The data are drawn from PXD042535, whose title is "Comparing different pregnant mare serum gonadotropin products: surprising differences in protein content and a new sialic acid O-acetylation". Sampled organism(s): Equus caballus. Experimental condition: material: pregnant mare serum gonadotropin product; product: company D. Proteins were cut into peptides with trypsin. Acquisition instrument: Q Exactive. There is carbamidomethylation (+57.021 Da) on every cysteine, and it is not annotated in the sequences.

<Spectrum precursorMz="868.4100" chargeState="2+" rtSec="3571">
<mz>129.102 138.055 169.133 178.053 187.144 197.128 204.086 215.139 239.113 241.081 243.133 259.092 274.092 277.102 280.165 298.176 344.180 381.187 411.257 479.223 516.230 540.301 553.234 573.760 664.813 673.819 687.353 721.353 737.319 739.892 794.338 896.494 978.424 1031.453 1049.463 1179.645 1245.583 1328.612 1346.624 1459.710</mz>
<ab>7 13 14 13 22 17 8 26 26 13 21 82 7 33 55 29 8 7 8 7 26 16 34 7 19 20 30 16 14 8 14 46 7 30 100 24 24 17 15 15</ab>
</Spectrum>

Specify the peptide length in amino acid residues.
18 residues in total.

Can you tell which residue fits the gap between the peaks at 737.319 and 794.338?
The spacing comes out at 57.019. That corresponds to glycine (G), residue mass 57.021.

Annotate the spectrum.
y2 (277.102), y6 (687.353), b2 (239.113), b4 (381.187), b6 (553.234), b8 (737.319), b9 (794.338), b11 (978.424), b12 (1049.463), b13++ (573.760), b14 (1245.583), b15 (1346.624), b15++ (673.819), b16 (1459.710), y2-H2O (259.092), b12-H2O (1031.453), b12-H2O++ (516.230), b15-H2O (1328.612), b15-H2O++ (664.813), b16-H2O++ (721.353), int. PV-CO (169.133), int. TI-CO (187.144), int. PV (197.128), int. TI (215.139), int. IE (243.133), int. PVT-H2O (280.165), int. PVT (298.176), int. TIE (344.180), int. PVTI (411.257), int. PVTIE (540.301)

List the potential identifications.
* THAAGDPSGPSAPVTIEE 99%

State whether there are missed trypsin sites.
It has none.

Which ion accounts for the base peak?
The signal at m/z 1049.463 corresponds to b12, namely the first 12 residues (THAAGDPSGPSA), charge 1+.

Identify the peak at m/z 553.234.
The peak at m/z 553.234 belongs to b6, i.e. the first 6 residues (THAAGD), charge 1+.

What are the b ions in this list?
b2, b4, b6, b8, b9, b11, b12, b13, b14, b15 and b16.